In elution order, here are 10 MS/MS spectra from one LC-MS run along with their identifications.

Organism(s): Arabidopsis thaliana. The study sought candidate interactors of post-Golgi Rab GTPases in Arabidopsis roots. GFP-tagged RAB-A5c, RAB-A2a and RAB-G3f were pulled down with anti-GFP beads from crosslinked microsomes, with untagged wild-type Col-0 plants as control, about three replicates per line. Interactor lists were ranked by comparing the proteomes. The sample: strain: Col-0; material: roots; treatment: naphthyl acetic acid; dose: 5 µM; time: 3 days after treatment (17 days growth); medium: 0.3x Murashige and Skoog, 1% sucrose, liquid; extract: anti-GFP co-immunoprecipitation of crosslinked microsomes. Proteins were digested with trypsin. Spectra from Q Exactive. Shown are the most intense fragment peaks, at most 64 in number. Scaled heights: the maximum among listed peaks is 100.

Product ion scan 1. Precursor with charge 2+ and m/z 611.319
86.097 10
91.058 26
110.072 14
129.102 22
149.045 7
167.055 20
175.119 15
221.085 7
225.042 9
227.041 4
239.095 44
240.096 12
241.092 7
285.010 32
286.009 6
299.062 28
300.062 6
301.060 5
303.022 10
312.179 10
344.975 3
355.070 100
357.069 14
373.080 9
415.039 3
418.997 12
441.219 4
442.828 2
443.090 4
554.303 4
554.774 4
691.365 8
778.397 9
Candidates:
1. LSDKSHIEHR: 99%
Elemental formula: C51H84N18O17
Peak annotations:
| m/z | ion |
|---|---|
| 86.097 | imm L/I |
| 110.072 | imm H |
| 175.119 | y1 |
| 312.179 | y2 |
| 441.219 | y3 |
| 554.303 | y4 |
| 554.774 | y9²⁺ |
| 691.365 | y5 |
| 778.397 | y6 |

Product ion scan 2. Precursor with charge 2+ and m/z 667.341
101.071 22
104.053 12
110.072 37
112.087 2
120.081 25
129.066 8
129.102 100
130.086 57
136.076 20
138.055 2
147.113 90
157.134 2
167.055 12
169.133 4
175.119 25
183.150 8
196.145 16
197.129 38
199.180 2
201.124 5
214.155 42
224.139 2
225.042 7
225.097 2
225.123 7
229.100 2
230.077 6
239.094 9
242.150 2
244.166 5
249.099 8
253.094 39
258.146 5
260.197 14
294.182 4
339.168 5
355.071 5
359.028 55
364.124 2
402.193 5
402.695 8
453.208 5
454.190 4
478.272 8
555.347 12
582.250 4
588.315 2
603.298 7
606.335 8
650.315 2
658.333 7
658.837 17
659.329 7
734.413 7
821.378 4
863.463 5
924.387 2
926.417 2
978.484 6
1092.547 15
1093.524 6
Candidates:
1. QLNDEKQSMIK: 99%
Elemental formula: C55H96N16O20S
Peak annotations:
| m/z | ion |
|---|---|
| 101.071 | a1 |
| 104.053 | imm M |
| 129.102 | y1-H2O |
| 130.086 | y1-NH3 |
| 147.113 | y1 |
| 214.155 | a2 |
| 224.139 | b2-H2O |
| 225.123 | b2-NH3 |
| 230.077 | int ND |
| 242.150 | b2 |
| 258.146 | int EK |
| 260.197 | y2 |
| 339.168 | b3-NH3 |
| 453.208 | b4-H2O |
| 454.190 | b4-NH3 |
| 478.272 | y4 |
| 582.250 | b5-H2O |
| 588.315 | y5-H2O |
| 606.335 | y5 |
| 658.333 | precursor-H2O²⁺ |
| 658.837 | precursor-NH3²⁺ |
| 734.413 | y6 |
| 863.463 | y7 |
| 926.417 | b8-NH3 |
| 978.484 | y8 |
| 1092.547 | y9 |

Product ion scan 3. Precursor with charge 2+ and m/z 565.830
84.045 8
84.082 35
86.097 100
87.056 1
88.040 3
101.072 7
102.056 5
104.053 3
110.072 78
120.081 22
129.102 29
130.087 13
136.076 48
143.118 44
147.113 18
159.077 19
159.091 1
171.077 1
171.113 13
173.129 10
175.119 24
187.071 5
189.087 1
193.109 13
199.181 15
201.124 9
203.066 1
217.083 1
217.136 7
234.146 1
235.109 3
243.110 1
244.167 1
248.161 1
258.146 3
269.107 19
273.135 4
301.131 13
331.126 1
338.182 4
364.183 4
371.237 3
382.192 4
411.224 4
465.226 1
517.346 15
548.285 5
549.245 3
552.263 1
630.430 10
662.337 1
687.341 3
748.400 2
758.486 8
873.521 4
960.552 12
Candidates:
1. GLSDQITLKR: 99%
Elemental formula: C48H87N15O16
Peak annotations:
| m/z | ion |
|---|---|
| 84.045 | imm Q-NH3 |
| 84.082 | imm K-NH3 |
| 86.097 | imm L/I |
| 88.040 | imm D |
| 101.072 | imm Q |
| 143.118 | a2 |
| 171.113 | b2 |
| 175.119 | y1 |
| 258.146 | b3 |
| 331.126 | int SDQ |
| 371.237 | y6-NH3²⁺ |
| 517.346 | y4 |
| 630.430 | y5 |
| 758.486 | y6 |
| 873.521 | y7 |
| 960.552 | y8 |

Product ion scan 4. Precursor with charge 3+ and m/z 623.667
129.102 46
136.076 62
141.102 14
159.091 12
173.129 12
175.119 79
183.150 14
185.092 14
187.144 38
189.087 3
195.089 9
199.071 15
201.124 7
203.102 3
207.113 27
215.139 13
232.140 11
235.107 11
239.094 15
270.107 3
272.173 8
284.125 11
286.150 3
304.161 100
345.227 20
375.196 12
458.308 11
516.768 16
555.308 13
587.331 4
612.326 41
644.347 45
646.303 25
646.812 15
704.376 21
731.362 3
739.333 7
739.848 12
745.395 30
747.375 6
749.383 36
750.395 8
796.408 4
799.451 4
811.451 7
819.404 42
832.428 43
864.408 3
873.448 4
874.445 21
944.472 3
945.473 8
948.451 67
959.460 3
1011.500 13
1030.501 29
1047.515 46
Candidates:
1. LKTVPTYSFSTGNQIGR: 90%
Elemental formula: C83H133N23O26
Peak annotations:
| m/z | ion |
|---|---|
| 136.076 | imm Y |
| 175.119 | y1 |
| 232.140 | y2 |
| 345.227 | y3 |
| 587.331 | y5 |
| 644.347 | y6 |
| 745.395 | y7 |
| 832.428 | y8 |

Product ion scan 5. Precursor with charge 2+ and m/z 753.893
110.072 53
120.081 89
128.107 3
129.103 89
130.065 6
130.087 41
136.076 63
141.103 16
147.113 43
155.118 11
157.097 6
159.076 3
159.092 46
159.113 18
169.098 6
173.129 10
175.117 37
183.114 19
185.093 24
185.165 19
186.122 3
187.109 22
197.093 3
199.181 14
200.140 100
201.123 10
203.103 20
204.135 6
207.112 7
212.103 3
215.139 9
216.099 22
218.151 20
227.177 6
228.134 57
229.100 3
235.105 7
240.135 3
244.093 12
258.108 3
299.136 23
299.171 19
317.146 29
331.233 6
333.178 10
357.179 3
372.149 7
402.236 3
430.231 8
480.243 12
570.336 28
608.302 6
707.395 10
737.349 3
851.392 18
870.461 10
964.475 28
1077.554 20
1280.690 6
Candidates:
1. TTNILLNEQFDAK: 99%
Elemental formula: C66H107N17O23
Peak annotations:
| m/z | ion |
|---|---|
| 120.081 | imm F |
| 129.103 | y1-H2O |
| 130.087 | y1-NH3 |
| 147.113 | y1 |
| 185.093 | b2-H2O |
| 200.140 | y2-H2O |
| 201.123 | y2-NH3 |
| 203.103 | b2 |
| 218.151 | y2 |
| 299.136 | b3-H2O |
| 317.146 | b3 |
| 333.178 | y3 |
| 357.179 | int LNE |
| 402.236 | a4 |
| 430.231 | b4 |
| 480.243 | y4 |
| 608.302 | y5 |
| 737.349 | y6 |
| 851.392 | y7 |
| 964.475 | y8 |
| 1077.554 | y9 |

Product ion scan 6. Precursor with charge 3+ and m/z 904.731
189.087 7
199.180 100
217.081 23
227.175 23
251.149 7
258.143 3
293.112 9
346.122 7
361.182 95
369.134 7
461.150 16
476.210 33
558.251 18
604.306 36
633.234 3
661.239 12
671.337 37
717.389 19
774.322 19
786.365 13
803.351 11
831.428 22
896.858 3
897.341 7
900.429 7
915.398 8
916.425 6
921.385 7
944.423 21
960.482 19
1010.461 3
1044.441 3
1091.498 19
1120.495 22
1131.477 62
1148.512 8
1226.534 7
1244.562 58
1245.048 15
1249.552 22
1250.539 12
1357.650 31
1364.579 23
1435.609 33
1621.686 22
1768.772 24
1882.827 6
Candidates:
1. AVYEC(+57.02)AHLFWADEC(+57.02)ENLKDGER: 99%
Elemental formula: C117H170N32O39S2
Peak annotations:
| m/z | ion |
|---|---|
| 251.149 | int HL |
| 293.112 | int YE |
| 361.182 | y3 |
| 369.134 | int C(+57.02)AH |
| 476.210 | y4 |
| 604.306 | y5 |
| 717.389 | y6 |
| 831.428 | y7 |
| 944.423 | b8 |
| 960.482 | y8 |
| 1091.498 | b9 |
| 1120.495 | y9 |
| 1249.552 | y10 |
| 1364.579 | y11 |
| 1435.609 | y12 |
| 1621.686 | y13 |
| 1768.772 | y14 |

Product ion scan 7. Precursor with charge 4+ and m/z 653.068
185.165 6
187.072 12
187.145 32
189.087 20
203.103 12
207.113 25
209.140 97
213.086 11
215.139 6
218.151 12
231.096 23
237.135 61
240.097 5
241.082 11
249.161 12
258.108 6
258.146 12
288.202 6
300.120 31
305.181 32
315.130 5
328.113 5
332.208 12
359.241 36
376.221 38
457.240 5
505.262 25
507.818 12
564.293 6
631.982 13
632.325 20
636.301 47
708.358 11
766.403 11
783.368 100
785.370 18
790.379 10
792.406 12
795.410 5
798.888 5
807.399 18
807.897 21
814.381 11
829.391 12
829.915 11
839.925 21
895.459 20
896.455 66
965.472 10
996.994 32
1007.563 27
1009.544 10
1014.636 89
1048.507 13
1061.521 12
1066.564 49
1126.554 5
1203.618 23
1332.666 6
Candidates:
1. AVSTEEGEQFAKEHGLIFMEASAK: 99%
Elemental formula: C114H177N29O39S; Source protein: Ras-related protein RABB1c (RABB1C, P92963)
Peak annotations:
| m/z | ion |
|---|---|
| 187.072 | int EG |
| 189.087 | int ST |
| 203.103 | int TE-CO |
| 213.086 | int TE-H2O |
| 218.151 | y2 |
| 231.096 | int TE |
| 240.097 | int EQ-H2O |
| 258.108 | int EQ |
| 258.146 | b3 |
| 305.181 | y3 |
| 315.130 | int GEQ |
| 376.221 | y4 |
| 505.262 | y5 |
| 636.301 | y6 |
| 766.403 | y14²⁺ |
| 783.368 | y7 |
| 839.925 | y15²⁺ |
| 895.459 | y16-NH3²⁺ |
| 896.455 | y8 |
| 996.994 | y18²⁺ |
| 1009.544 | y9 |
| 1061.521 | y19²⁺ |
| 1066.564 | y10 |
| 1203.618 | y11 |
| 1332.666 | y12 |

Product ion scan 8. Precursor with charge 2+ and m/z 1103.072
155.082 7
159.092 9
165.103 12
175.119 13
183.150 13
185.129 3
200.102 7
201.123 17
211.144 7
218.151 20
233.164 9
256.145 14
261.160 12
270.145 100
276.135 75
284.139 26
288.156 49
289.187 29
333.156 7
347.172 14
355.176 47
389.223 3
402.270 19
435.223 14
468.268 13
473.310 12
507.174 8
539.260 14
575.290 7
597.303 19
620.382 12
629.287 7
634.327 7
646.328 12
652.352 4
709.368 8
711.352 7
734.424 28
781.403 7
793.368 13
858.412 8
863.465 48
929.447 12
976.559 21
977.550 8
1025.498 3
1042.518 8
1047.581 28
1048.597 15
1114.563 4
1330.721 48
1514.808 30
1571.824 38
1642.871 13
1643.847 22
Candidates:
1. SSIFQAGPSPWAIENFALAAK: 99%
Elemental formula: C103H153N25O29
Peak annotations:
| m/z | ion |
|---|---|
| 155.082 | int GP |
| 159.092 | imm W |
| 185.129 | int AI |
| 200.102 | int QA |
| 201.123 | y2-NH3 |
| 218.151 | y2 |
| 233.164 | int IF-CO |
| 256.145 | int PW-CO |
| 261.160 | int IF |
| 270.145 | b3-H2O |
| 276.135 | int FQ |
| 284.139 | int PW |
| 288.156 | b3 |
| 289.187 | y3 |
| 333.156 | int NFA |
| 347.172 | int FQA |
| 355.176 | int PWA |
| 389.223 | int IFQ |
| 402.270 | y4 |
| 435.223 | b4 |
| 473.310 | y5 |
| 539.260 | int PSPWA |
| 597.303 | int PWAIE |
| 620.382 | y6 |
| 634.327 | b6 |
| 652.352 | int PSPWAI |
| 709.368 | y13²⁺ |
| 711.352 | int PWAIEN |
| 734.424 | y7 |
| 858.412 | b9-NH3 |
| 863.465 | y8 |
| 976.559 | y9 |
| 1047.581 | y10 |
| 1330.721 | y12 |
| 1514.808 | y14 |
| 1571.824 | y15 |
| 1642.871 | y16 |

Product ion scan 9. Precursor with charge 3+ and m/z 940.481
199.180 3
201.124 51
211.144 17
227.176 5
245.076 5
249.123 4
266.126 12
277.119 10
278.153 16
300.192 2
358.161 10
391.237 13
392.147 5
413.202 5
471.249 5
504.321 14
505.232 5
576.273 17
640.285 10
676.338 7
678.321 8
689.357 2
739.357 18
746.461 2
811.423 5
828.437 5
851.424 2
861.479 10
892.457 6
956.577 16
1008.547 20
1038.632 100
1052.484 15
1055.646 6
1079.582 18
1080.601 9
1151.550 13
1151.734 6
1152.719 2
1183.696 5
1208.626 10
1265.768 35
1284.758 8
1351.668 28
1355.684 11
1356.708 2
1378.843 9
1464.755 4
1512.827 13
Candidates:
1. TVVC(+57.02)TIHQPSIDIFEAFDELLLMK: 99%
Elemental formula: C128H203N29O38S2
Peak annotations:
| m/z | ion |
|---|---|
| 201.124 | b2 |
| 278.153 | y2 |
| 300.192 | b3 |
| 358.161 | int DEL |
| 391.237 | y3 |
| 392.147 | int FDE |
| 413.202 | int PSID |
| 504.321 | y4 |
| 505.232 | int DIFE |
| 676.338 | b12²⁺ |
| 861.479 | y7 |
| 892.457 | y15²⁺ |
| 1008.547 | y8 |
| 1079.582 | y9 |
| 1208.626 | y10 |
| 1351.668 | b12 |
| 1355.684 | y11 |
| 1464.755 | b13 |

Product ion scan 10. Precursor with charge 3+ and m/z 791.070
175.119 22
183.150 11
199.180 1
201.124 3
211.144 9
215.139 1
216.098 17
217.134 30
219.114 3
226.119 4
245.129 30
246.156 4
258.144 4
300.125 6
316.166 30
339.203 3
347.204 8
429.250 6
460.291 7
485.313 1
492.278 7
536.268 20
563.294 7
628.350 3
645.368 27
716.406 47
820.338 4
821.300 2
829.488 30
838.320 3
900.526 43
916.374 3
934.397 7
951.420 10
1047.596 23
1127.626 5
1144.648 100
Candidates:
1. TNMC(+57.02)MSLLYLPFALANALTAR: 99%
Elemental formula: C105H171N27O29S3
Peak annotations:
| m/z | ion |
|---|---|
| 175.119 | y1 |
| 183.150 | int LP-CO |
| 201.124 | int SL |
| 211.144 | int LP |
| 215.139 | int LT |
| 216.098 | b2 |
| 217.134 | int PF-CO |
| 219.114 | int FA |
| 245.129 | int PF |
| 246.156 | y2 |
| 316.166 | int PFA |
| 347.204 | y3 |
| 429.250 | int LPFA |
| 460.291 | y4 |
| 645.368 | y6 |
| 716.406 | y7 |
| 821.300 | b7-NH3 |
| 829.488 | y8 |
| 838.320 | b7 |
| 900.526 | y9 |
| 1047.596 | y10 |
| 1127.626 | y11-NH3 |
| 1144.648 | y11 |